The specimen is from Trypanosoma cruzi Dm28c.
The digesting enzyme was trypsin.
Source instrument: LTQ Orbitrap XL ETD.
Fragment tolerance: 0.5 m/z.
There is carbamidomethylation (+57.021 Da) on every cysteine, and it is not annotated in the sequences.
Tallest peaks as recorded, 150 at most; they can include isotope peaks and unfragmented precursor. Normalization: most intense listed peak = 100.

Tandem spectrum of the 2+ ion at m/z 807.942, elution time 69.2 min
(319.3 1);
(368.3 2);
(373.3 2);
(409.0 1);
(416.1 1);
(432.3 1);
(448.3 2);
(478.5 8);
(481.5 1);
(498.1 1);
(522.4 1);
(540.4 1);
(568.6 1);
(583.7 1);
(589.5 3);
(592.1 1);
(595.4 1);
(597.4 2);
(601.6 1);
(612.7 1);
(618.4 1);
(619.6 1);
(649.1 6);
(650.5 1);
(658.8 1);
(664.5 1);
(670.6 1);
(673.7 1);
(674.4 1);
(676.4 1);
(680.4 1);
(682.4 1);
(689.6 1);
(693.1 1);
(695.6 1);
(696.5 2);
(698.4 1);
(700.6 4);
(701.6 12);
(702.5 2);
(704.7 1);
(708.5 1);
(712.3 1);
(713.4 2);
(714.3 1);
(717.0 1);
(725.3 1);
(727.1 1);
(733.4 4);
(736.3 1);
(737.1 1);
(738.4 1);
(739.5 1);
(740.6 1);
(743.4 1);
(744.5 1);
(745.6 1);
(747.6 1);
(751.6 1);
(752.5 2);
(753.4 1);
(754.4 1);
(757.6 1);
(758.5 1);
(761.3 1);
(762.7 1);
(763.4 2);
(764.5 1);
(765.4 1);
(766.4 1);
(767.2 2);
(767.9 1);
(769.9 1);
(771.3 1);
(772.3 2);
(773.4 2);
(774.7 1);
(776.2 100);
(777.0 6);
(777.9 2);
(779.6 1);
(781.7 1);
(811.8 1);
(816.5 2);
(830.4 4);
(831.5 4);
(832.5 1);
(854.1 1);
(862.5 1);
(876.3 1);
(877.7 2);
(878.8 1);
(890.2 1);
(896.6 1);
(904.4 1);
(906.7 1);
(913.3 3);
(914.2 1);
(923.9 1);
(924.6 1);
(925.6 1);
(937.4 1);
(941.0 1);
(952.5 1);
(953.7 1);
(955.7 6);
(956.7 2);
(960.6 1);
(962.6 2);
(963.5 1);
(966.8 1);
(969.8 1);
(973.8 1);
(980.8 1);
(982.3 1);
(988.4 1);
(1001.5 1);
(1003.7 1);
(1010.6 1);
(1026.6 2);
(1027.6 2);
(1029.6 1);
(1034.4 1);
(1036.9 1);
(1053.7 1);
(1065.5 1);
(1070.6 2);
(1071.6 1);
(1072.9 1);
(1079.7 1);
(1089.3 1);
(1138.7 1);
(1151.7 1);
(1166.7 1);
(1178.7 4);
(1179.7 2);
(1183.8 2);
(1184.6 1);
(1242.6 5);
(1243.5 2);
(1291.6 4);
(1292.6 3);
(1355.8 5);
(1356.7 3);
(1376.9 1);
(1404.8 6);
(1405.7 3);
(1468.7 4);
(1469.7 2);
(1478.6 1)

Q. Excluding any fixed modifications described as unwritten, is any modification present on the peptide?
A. Yes, acetylation on the N-terminus and oxidation on M1.

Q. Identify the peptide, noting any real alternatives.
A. [+42.0106]-M[+15.9949]EIIDRPLSELIK (0.99)

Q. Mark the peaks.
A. 478.5 y8^2; 589.5 y5; 649.1 y11^2; 816.5 b6; 955.7 y8; 956.7 y8 iso1; 1026.6 b8; 1027.6 b8 iso1; 1242.6 b10; 1243.5 b10 iso1; 1355.8 b11; 1356.7 b11 iso1; 1468.7 b12; 1469.7 b12 iso1